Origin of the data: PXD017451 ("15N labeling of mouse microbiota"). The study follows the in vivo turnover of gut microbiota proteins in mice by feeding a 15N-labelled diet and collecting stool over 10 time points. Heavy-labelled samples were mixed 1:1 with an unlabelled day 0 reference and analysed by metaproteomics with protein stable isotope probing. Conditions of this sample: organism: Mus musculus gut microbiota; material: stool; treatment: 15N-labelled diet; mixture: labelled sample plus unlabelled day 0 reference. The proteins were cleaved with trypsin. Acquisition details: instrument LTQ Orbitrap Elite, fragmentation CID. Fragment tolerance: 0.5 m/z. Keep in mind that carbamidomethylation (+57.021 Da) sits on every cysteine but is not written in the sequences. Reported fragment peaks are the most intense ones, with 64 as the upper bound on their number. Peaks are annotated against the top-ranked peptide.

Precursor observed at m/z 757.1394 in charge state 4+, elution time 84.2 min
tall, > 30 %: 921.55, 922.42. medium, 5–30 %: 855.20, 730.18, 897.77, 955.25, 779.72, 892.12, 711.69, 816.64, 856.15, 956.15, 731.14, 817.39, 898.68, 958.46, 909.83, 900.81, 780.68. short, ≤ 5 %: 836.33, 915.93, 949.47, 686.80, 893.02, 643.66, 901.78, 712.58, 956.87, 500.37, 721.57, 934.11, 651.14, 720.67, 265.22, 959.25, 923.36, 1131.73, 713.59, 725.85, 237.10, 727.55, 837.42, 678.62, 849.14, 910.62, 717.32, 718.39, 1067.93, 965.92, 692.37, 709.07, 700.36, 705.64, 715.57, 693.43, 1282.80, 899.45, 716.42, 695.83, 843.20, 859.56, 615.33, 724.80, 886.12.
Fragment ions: 500.37 y4 | 730.18 y13++ | 779.72 y14++ +V | 900.81 y16++ +EL | 711.69 y19+++ +GFK | 816.64 y21+++ +WE | 921.55 y24+++ +AQD | 265.22 b2 +YT | 237.10 a2 | 855.20 y22+++ or b15-NH3++ | 897.77 y23+++ or b16-H2O++
Putative peptide: YTAQDWEGFKELVSASNLQDKDLVLR
P(correct): 99%
PTMs: none
Theoretical neutral mass: 3024.5193 Da
Matched intensity: 47%
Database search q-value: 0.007